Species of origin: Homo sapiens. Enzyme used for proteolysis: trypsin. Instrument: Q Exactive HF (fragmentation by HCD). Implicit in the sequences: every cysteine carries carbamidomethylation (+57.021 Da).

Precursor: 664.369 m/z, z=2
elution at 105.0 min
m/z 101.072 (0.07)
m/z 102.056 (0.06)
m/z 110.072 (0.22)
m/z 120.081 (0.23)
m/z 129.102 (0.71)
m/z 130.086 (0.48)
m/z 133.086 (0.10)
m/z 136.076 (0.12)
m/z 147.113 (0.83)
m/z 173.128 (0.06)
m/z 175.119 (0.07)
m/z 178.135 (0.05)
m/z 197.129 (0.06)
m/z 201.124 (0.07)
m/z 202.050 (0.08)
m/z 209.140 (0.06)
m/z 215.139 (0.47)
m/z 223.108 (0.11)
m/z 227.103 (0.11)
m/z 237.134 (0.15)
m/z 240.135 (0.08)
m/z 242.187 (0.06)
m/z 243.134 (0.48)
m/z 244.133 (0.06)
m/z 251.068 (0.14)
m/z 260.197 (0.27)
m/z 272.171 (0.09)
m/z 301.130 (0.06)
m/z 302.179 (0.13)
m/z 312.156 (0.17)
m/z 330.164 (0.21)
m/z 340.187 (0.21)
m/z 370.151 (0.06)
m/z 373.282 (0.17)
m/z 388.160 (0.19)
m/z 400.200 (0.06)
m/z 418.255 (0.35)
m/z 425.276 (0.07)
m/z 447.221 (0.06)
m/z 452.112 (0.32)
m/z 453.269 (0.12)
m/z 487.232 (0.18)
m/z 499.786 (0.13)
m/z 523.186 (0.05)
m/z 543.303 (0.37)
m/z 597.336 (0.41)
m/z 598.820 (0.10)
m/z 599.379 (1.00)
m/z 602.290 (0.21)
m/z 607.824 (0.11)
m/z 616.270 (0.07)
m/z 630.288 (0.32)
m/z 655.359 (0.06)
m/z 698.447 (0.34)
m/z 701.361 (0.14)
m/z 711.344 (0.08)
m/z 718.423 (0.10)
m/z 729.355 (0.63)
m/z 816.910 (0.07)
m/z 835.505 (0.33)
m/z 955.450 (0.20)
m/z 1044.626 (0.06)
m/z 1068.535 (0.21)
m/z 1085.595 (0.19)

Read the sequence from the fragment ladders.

The neutral mass calculated from the precursor m/z 664.369 and charge 2+ is 1326.723 Da.

y ladder, read from the C-terminal end, beginning with water plus a proton (19.018):
y1 147.113: +128.095 = K
y2 260.197: +113.084 = L/I
y3 373.282: +113.085 = L/I
y5 599.379: +226.097 = a gap that may be E + P (this step gives no order)
y6 698.447: +99.068 = V
y7 835.505: +137.058 = H
y9 1085.595: +250.090 = a gap that may be S + Y (this step gives no order)
Mass difference, last y ion to MH+: 242.14 = a gap that may be E + L/I, or K + N (this step gives no order)

b ions: N-terminus first, starting mass one proton (1.007):
b2 243.134: +242.127 = a gap that may be E + L/I, or K + N (this step gives no order)
b3 330.164: +87.030 = S
b5 630.288: +300.124 = a gap that may be H + Y, or N + W (this step gives no order)
b6 729.355: +99.067 = V
b8 955.450: +226.095 = a gap that may be E + P (this step gives no order)
b9 1068.535: +113.085 = L/I
Step from the final b ion to the whole peptide (MH+ - H2O): 241.19 = a gap that may be K + L/I (this step gives no order)

Joining the ladders at b 330.164 and y 835.505: 163.07 = Y

The steps fix [gap 242.127]SYHV[gap 226.095]LLK, where a mass stands for residues that they leave open. L stands for leucine or isoleucine, which have the same mass.

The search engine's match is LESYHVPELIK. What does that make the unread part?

242.127: LE, 242.127 by calculation
226.095: PE, 226.095 by calculation
The whole peptide comes to 1326.718 Da, against 1326.723 measured.

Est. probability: 0.99
Explained peaks: 102.056 = E immonium, 110.072 = H immonium, 129.102 = y1-H2O, 130.086 = y1-NH3, 136.076 = Y immonium, 147.113 = y1, 197.129 = VP internal, 209.140 = HV-CO internal, 215.139 = a2, 227.103 = PE internal, 237.134 = HV internal, 242.187 = y2-H2O, 243.134 = b2, 260.197 = y2, 301.130 = YH internal, 312.156 = b3-H2O, 330.164 = b3, 340.187 = PEL internal, 370.151 = SYH-H2O internal, 373.282 = y3, 388.160 = SYH internal, 400.200 = YHV internal, 418.255 = y7²⁺, 453.269 = PELI internal, 487.232 = SYHV internal, 499.786 = y8²⁺, 543.303 = y9²⁺, 598.820 = y10-H2O²⁺, 599.379 = y5, 602.290 = a5, 607.824 = y10²⁺, 630.288 = b5, 655.359 = prec-H2O²⁺, 698.447 = y6, 701.361 = a6, 711.344 = b6-H2O, 729.355 = b6, 835.505 = y7, 955.450 = b8, 1068.535 = b9, 1085.595 = y9